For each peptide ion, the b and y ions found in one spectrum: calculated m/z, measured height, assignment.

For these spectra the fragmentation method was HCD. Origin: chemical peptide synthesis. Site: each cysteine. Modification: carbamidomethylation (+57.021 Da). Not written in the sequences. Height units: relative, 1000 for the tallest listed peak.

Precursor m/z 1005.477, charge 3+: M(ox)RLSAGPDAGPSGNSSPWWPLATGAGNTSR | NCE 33
175.1190 [67] (y1)
504.2599 [36] (b4)
522.7753 [74] (y11++)
534.2631 [53] (y5)
575.2970 [64] (b5)
605.3002 [56] (y6)
615.8149 [68] (y12++)
632.3185 [62] (b6)
662.3217 [123] (y7)
664.3066 [41] (b14++)
763.3693 [188] (y8)
834.4064 [198] (y9)
844.3982 [136] (b8)
844.4130 [136] (y16++)
915.4353 [65] (b9)
947.4905 [67] (y10)
972.4567 [111] (b10)
1044.5432 [1000] (y11)
1230.6226 [151] (y12)
1327.6060 [36] (b14)
1416.7019 [43] (y13)
1501.6699 [62] (b16)
1513.7546 [116] (y14)

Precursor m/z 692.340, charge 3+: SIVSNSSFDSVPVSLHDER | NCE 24
175.1190 [33] (y1)
201.1234 [567] (b2)
300.1918 [153] (b3)
304.1616 [96] (y2)
419.1885 [17] (y3)
476.7460 [258] (y8++)
526.2802 [21] (y9++)
556.2474 [60] (y4)
569.7962 [37] (y10++)
588.2988 [24] (b6)
627.3097 [51] (y11++)
669.3315 [32] (y5)
675.3308 [16] (b7)
700.8439 [87] (y12++)
744.3599 [132] (y13++)
756.3635 [108] (y6)
787.8759 [120] (y14++)
844.8973 [1000] (y15++)
886.4285 [72] (b17++)
888.4134 [486] (y16++)
937.9476 [372] (y17++)
952.4847 [475] (y8)
1051.5531 [22] (y9)
1138.5851 [25] (y10)
1253.6121 [21] (y11)

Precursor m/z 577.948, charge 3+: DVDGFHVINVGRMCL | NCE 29
132.1019 [435] (y1)
215.1026 [291] (b2)
292.1326 [44] (y2)
330.1296 [28] (b3)
599.8128 [184] (y10++)
636.2956 [280] (y5)
673.3470 [55] (y11++)
701.8577 [210] (y12++)
735.3640 [134] (y6)
759.3712 [1000] (y13++)
849.4070 [207] (y7)
962.4910 [185] (y8)
997.4738 [50] (b9)
1061.5594 [106] (y9)

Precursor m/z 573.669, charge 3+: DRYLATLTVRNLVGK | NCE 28
147.1128 [246] (y1)
204.1343 [629] (y2)
272.1353 [33] (b2)
303.2027 [90] (y3)
310.1635 [6] (b5++)
360.6874 [20] (b6++)
393.2532 [20] (y7++)
416.2867 [8] (y4)
417.2294 [12] (b7++)
435.1987 [8] (b3)
443.7771 [43] (y8++)
467.7533 [28] (b8++)
500.3191 [30] (y9++)
517.2875 [8] (b9++)
530.3297 [28] (y5)
548.2827 [26] (b4)
550.8430 [34] (y10++)
586.3615 [42] (y11++)
595.3380 [69] (b10++)
619.3198 [74] (b5)
642.9036 [31] (y12++)
652.3595 [192] (b11++)
686.4308 [25] (y6)
708.9016 [388] (b12++)
720.3675 [102] (b6)
724.4352 [81] (y13++)
758.4357 [1000] (b13++)
785.4992 [34] (y7)
786.9465 [493] (b14++)
833.4516 [104] (b7)
886.5469 [76] (y8)
934.4993 [13] (b8)
999.6309 [13] (y9)

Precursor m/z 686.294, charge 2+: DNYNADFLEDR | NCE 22
175.1190 [81] (y1)
230.0771 [1000] (b2)
290.1459 [224] (y2)
393.1405 [333] (b3)
419.1885 [400] (y3)
433.2061 [5] (y7++)
490.2276 [19] (y8++)
507.1834 [176] (b4)
532.2725 [398] (y4)
571.7593 [431] (y9++)
578.2205 [336] (b5)
628.7808 [36] (y10++)
679.3409 [436] (y5)
693.2474 [67] (b6)
794.3679 [779] (y6)
840.3159 [68] (b7)
865.4050 [728] (y7)
953.4000 [51] (b8)
979.4479 [919] (y8)
1082.4425 [25] (b9)
1142.5112 [387] (y9)

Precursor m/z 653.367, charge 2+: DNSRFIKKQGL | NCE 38
132.1019 [263] (y1)
189.1234 [134] (y2)
230.0771 [129] (b2)
317.1819 [212] (y3)
445.2769 [314] (y4)
473.2103 [331] (b4)
495.2800 [252] (b8++)
559.3093 [774] (b9++)
573.3719 [97] (y5)
587.8200 [163] (b10++)
595.8538 [230] (y10++)
620.2787 [266] (b5)
686.4559 [43] (y6)
733.3628 [458] (b6)
861.4577 [1000] (b7)
989.5527 [698] (b8)

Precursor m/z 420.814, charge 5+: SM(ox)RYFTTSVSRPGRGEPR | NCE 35
175.1190 [358] (y1)
196.0916 [43] (b3++)
235.0747 [45] (b2)
272.1717 [1000] (y2)
277.6232 [13] (b4++)
337.8529 [28] (y9+++)
370.8757 [56] (y10+++)
384.7092 [100] (y7++)
391.1758 [172] (b3)
399.8864 [175] (y11+++)
401.2143 [22] (y3)
433.5690 [297] (y12+++)
458.2358 [54] (y4)
467.2515 [279] (y13+++)
506.2758 [50] (y9++)
516.2744 [30] (y14+++)
554.2391 [89] (b4)
555.8100 [31] (y10++)
599.3260 [65] (y11++)
649.8499 [38] (y12++)
701.3076 [30] (b5)
768.4111 [18] (y7)

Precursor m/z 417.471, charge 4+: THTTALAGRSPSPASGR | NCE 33
160.0899 [7] (y3++)
175.1190 [95] (y1)
232.1404 [47] (y2)
239.1139 [467] (b2)
244.1348 [254] (y5++)
256.6268 [6] (b5++)
319.1725 [363] (y3)
336.1772 [11] (y7++)
340.1616 [91] (b3)
365.1965 [6] (b11+++)
379.6932 [6] (y8++)
390.2096 [392] (y4)
441.2092 [45] (b4)
455.2487 [18] (b9++)
457.7438 [9] (y9++)
486.2545 [375] (y10++)
487.2623 [469] (y5)
498.7647 [50] (b10++)
512.2463 [305] (b5)
521.7731 [1000] (y11++)
547.2911 [6] (b11++)
574.2944 [33] (y6)
578.3151 [90] (y12++)
590.8071 [93] (b12++)
613.8336 [18] (y13++)
625.3304 [85] (b6)
671.3471 [80] (y7)
696.3675 [12] (b7)
758.3792 [66] (y8)

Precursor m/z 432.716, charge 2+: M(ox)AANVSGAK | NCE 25
147.1128 [122] (y1)
218.1499 [66] (y2)
219.0798 [461] (b2)
275.1714 [207] (y3)
290.1169 [167] (b3)
362.2034 [391] (y4)
404.1598 [46] (b4)
461.2718 [195] (y5)
575.3148 [418] (y6)
646.3519 [1000] (y7)
717.3890 [327] (y8)

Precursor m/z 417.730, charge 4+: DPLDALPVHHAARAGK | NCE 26
147.1128 [17] (y1)
213.0870 [104] (b2)
283.1597 [47] (y8+++)
287.1770 [13] (y6++)
326.1711 [67] (b3)
348.5334 [255] (y10+++)
355.7065 [132] (y7++)
386.2281 [59] (y11+++)
424.2359 [274] (y8++)
431.2725 [4] (y4)
441.1980 [65] (b4)
448.2495 [48] (y13+++)
473.7701 [75] (y9++)
479.7533 [11] (b9++)
485.9442 [23] (y14+++)
502.3096 [31] (y5)
512.2351 [119] (b5)
518.2950 [27] (y15+++)
522.2965 [1000] (y10++)
573.3467 [91] (y6)
578.8385 [161] (y11++)
614.3571 [142] (y12++)
625.3192 [29] (b6)
671.8705 [171] (y13++)
710.4056 [113] (y7)
728.4126 [5] (y14++)
847.4645 [30] (y8)
946.5330 [6] (y9)
1043.5857 [7] (y10)

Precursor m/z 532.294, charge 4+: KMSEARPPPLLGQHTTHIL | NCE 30
132.1019 [233] (y1)
245.1860 [509] (y2)
260.1427 [85] (b2)
352.1814 [165] (b6++)
361.2032 [225] (y6++)
382.2449 [80] (y3)
400.7078 [44] (b7++)
449.2342 [106] (b8++)
453.7432 [128] (y8++)
475.2734 [58] (y13+++)
476.2173 [77] (b4)
483.2926 [81] (y4)
497.7606 [46] (b9++)
510.2853 [117] (y9++)
514.9452 [61] (b14+++)
548.6277 [99] (b15+++)
550.9861 [318] (y15+++)
554.3026 [328] (b10++)
582.3103 [117] (b16+++)
584.3402 [218] (y5)
610.8446 [182] (b11++)
623.0110 [892] (y17+++)
627.9966 [1000] (b17+++)
639.3553 [150] (b12++)
663.8801 [49] (y12++)
665.6913 [58] (b18+++)
666.6912 [849] (y18+++)
703.3846 [315] (b13++)
712.4064 [142] (y13++)
721.3992 [174] (y6)
771.9141 [50] (b14++)
800.4083 [48] (b7)
822.4379 [89] (b15++)
849.4577 [39] (y7)
872.9618 [179] (b16++)
906.4792 [117] (y8)
934.0129 [46] (y17++)
1019.5632 [39] (y9)